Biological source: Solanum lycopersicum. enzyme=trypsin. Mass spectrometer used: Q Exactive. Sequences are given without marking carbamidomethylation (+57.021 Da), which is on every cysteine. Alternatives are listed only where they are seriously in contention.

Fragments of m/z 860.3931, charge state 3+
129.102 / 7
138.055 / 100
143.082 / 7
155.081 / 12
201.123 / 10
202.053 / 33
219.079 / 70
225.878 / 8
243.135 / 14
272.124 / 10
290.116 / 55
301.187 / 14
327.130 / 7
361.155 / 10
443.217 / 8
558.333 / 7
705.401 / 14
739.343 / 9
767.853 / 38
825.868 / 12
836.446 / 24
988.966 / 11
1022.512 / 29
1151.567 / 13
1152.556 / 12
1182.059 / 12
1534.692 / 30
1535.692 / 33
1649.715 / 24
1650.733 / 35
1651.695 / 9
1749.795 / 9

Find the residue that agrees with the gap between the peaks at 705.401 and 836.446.
The gap comes to 131.045. The residue that fits is methionine (M), residue mass 131.040.

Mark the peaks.
129.10 y1-H2O, 143.08 internal AA, 155.08 b2-CH4SO, 219.08 b2, 243.14 internal EI, 272.12 internal AAE, 290.12 b3, 301.19 y3, 327.13 internal PND, 361.16 b4, 443.22 internal AEIE, 558.33 y5, 705.40 y6, 739.34 y13²⁺, 767.85 y14²⁺, 836.45 y7, 988.97 y18²⁺, 1022.51 y9, 1151.57 y10, 1534.69 y14, 1535.69 y14 iso1, 1649.72 y15, 1650.73 y15 iso1

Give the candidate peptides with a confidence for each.
AM[Oxidation]AAEIEVVDGPNDEGEMFTRPGK - 0.99

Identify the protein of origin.
Cytochrome c domain-containing protein (LOC101263000, A0A3Q7J9P7), residues 146 to 169; number of other genes with the same peptide: 1.